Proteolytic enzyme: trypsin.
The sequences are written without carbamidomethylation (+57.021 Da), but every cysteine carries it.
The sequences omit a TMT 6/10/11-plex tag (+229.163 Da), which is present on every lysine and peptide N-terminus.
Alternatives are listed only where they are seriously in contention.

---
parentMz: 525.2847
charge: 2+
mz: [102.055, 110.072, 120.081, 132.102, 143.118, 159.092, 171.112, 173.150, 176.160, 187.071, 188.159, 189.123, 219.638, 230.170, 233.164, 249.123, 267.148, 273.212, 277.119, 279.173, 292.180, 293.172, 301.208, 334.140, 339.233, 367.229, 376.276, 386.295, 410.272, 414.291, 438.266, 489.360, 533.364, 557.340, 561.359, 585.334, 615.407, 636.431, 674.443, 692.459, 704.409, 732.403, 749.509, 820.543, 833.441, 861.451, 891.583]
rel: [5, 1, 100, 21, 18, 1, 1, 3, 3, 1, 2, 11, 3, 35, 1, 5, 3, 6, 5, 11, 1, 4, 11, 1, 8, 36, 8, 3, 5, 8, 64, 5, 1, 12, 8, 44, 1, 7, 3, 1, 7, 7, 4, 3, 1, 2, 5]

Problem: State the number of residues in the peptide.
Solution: 7 amino acid residues.

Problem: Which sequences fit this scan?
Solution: HAFFEGL
Posterior probability: 0.98
Could also be: none

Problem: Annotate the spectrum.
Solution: 132.10 = y1 +L, 189.12 = y2 +G, 367.23 = b1 +H, 438.27 = b2 +A, 585.33 = b3 +F, 732.40 = b4 +F, 861.45 = b5 +E, 171.11 = y2-H2O, 339.23 = a1, 410.27 = a2, 557.34 = a3, 704.41 = a4, 187.07 = int(EG), 249.12 = int(FE-CO), 277.12 = int(FE), 334.14 = int(FEG), 102.06 = Imm-E, 110.07 = Imm-H, 120.08 = Imm-F, 230.17 = tag ion